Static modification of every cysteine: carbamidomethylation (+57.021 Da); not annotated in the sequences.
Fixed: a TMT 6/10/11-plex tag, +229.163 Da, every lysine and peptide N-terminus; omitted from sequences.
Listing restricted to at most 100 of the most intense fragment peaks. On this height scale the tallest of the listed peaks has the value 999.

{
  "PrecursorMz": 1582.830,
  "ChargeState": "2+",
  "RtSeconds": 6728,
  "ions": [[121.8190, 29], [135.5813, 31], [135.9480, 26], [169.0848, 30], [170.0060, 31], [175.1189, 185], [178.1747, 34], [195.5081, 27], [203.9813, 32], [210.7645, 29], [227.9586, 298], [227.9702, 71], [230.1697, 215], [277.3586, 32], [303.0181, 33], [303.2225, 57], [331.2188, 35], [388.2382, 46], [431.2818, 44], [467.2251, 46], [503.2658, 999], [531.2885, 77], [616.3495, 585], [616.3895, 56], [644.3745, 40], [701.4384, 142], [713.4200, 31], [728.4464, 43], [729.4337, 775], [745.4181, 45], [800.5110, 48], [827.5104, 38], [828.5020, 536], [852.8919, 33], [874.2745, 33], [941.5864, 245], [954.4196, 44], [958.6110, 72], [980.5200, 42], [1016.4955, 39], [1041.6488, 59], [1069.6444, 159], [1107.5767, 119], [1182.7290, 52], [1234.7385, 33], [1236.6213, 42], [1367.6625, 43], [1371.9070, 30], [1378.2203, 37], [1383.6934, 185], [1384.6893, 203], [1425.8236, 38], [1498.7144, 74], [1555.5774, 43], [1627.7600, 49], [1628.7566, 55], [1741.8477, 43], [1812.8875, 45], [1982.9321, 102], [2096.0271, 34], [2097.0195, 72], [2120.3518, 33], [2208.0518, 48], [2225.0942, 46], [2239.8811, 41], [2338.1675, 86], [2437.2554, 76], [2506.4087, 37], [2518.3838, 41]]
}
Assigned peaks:
175.1189: y1 +R
531.2885: y4 +NIE
644.3745: y5 +L
745.4181: y6 +T
1107.5767: y9 +QYA
1236.6213: y10 +E
1383.6934: y11 +F
1498.7144: y12 +D
1627.7600: y13 +E
1982.9321: y17
2096.0271: y18 +L
331.2188: b1 +T
388.2382: b2 +G
503.2658: b3 +D
616.3495: b4 +L
729.4337: b5 +I
828.5020: b6 +V
941.5864: b7 +I
1069.6444: b8 +Q
1182.7290: b9 +L
303.2225: a1
701.4384: a5
800.5110: a6
1041.6488: a8
230.1697: cleaved tag
1384.6893: y11 13C
1628.7566: y13 13C
2097.0195: y18 13C
Assignment: TGDLIVIQLGNAIEDFEQYATLNIER
Est. probability: 0.99
Modified residues: only the fixed ones
Elemental formula: C138[13C]4H227N34[15N]O46
Calculated mass: 3163.6604 Da
Explained intensity: 73%
Bonds covered: 18 of 25
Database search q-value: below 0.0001

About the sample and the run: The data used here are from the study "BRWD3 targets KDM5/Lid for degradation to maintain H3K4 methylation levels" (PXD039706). Sample from Drosophila melanogaster. Sample conditions: material: embryos; time: 18-24 h after egg laying; extract: anti-HA immunoprecipitation; mixed conditions: BRWD3-HA IP and Oregon-R control IP, 3 replicates each. Enzyme used for proteolysis: trypsin. Fragmentation was carried out by HCD, with Orbitrap Fusion as the instrument.